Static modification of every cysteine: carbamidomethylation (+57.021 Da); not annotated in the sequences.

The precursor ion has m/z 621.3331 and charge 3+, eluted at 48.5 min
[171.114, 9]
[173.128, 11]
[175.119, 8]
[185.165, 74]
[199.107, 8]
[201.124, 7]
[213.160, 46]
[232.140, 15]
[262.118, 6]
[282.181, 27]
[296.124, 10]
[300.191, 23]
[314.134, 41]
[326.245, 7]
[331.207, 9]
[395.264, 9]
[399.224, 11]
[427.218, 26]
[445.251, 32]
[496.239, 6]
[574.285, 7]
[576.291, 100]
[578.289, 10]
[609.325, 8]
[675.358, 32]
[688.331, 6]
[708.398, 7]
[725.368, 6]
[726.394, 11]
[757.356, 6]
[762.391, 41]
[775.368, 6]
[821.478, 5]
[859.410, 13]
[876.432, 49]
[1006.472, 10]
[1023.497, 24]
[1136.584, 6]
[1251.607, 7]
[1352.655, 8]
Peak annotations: 175.12 = y1 | 232.14 = y2 | 331.21 = y3 | 445.25 = y4 | 576.29 = y5 | 675.36 = y6 | 762.39 = y7 | 876.43 = y8 | 1023.50 = y9 | 1136.58 = y10 | 1251.61 = y11 | 1352.66 = y12 | 725.37 = y13^2 | 213.16 = b2 | 300.19 = b3 | 726.39 = b7 | 859.41 = y8-17 | 1006.47 = y9-17 | 282.18 = b3-18 | 395.26 = b4-18 | 708.40 = b7-18 | 821.48 = b8-18 | 185.17 = a2 | 171.11 = int PT-28 | 173.13 = int LS-28 | 199.11 = int PT | 201.12 = int LS | 262.12 = int FN | 296.12 = int PTD-18 | 314.13 = int PTD | 399.22 = int SLPT | 427.22 = int LPTD | 574.29 = int PTDLF | 688.33 = int PTDLFN
Candidate: VLSLPTDLFNSVMNVGR
Est. probability: 0.99
Formula: C82H136N22O25S | Calculated monoisotopic mass: 1860.9768 Da | Matched intensity: 94% | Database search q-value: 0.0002 | Neutral mass: 1860.977 Da

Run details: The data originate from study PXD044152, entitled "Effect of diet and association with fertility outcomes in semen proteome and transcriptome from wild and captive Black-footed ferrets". The biological source of the sample is Mustela nigripes. Semen from wild and captive black-footed ferrets kept on different diets (wild prairie dog diet, control horsemeat diet, vitamin E supplemented diet, carcass diet) was profiled by proteomics and transcriptomics to explore links between diet, captivity and fertility. For proteomics, semen from animals of the same diet group was pooled because protein amounts were small. Recorded for this sample: material: semen (pooled by diet group); method: C18 nanoLC 60 min, Orbitrap Exploris 480, data-dependent acquisition. The proteins were cleaved with trypsin.